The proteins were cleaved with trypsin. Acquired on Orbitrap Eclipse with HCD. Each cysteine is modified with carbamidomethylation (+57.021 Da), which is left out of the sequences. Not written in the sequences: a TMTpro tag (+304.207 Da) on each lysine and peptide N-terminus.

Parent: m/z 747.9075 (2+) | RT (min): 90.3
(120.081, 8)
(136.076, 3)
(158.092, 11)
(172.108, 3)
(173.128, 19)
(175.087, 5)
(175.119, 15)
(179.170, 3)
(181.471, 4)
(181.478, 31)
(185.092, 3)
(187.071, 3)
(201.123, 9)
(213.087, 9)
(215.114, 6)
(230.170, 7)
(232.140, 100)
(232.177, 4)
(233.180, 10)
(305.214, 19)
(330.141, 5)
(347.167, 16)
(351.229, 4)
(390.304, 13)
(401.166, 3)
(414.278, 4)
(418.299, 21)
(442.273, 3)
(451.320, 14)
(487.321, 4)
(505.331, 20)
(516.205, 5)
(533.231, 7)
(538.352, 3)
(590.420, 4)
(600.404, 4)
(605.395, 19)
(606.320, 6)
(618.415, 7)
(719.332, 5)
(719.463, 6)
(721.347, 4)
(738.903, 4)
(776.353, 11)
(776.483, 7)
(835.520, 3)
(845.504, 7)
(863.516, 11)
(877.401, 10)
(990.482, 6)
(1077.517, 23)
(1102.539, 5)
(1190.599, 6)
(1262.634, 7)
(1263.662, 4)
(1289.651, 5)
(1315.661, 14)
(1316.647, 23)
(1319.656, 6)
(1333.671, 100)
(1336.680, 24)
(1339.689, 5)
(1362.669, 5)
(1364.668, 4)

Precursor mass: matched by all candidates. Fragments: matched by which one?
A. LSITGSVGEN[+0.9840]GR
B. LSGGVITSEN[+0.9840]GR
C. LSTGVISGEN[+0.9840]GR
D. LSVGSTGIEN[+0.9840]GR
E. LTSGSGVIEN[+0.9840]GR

A, sequence LSITGSVGEN[+0.9840]GR.

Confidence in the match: almost certain
Ion assignments:
y1-17 158.092
int SI-28 173.128
y1 175.119
int GE 187.071
int SI 201.123
y2-17 215.114
y2 232.140
intact tag 305.214
y3-17 330.141
y3 347.167
a1 390.304
int VGEN[+0.9840] 401.166
b1 418.299
b2-18 487.321
b2 505.331
y5-17 516.205
y5 533.231
a3 590.420
b3-18 600.404
b3 618.415
y7 719.332
b4 719.463
prec-18^2 738.903
y8 776.353
b5 776.483
a6 835.520
b6-18 845.504
b6 863.516
y9 877.401
y10 990.482
y11 1077.517